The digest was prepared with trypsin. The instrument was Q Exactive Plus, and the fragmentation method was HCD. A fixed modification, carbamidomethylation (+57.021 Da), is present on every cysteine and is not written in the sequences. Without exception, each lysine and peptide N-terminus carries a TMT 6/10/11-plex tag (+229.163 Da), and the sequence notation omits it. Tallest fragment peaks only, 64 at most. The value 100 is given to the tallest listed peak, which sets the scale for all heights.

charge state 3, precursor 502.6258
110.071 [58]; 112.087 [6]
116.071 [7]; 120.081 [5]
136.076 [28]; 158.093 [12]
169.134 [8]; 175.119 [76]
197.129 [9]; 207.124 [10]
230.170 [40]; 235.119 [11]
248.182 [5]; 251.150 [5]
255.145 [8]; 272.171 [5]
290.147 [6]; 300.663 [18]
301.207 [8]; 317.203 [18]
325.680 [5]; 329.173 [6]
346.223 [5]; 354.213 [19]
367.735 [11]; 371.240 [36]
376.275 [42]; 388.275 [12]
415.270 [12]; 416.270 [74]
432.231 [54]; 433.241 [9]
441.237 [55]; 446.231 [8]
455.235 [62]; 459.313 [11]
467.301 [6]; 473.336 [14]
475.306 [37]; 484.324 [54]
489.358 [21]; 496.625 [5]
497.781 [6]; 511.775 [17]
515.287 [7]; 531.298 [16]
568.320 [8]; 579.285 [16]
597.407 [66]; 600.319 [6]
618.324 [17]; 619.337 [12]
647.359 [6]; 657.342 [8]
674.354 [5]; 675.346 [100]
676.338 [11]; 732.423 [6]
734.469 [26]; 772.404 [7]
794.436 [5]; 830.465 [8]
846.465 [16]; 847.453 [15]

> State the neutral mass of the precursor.
1504.856 Da. Working: subtract the proton mass 1.00728 from the m/z, then multiply by 3.

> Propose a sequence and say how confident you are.
SDVSGPHLLPVR
ID confidence: 0.99
Competing matches: -

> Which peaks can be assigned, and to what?
Imm-H 110.07
Imm-R-NH3 112.09
y1-NH3 158.09
int. PV-CO 169.13
y1 175.12
int. PV 197.13
int. PH-CO 207.12
whole tag 230.17
int. PH 235.12
int. HL 251.15
b1 317.20
y3-NH3 354.21
y6^2 367.74
y3 371.24
y7^2 416.27
b2 432.23
b7-H2O^2 446.23
b7^2 455.24
y4-NH3 467.30
y4 484.32
precursor-H2O^3 496.63
b8^2 511.78
b3 531.30
b9^2 568.32
y5 597.41
b4-H2O 600.32
b4 618.32
a5 647.36
b5-H2O 657.34
b5 675.35
y6 734.47
b6 772.40

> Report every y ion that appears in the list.
y1, y3, y4, y5, y6 and y7.

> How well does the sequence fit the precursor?
From the calculated m/z, 502.6261, an error of -0.6 ppm follows.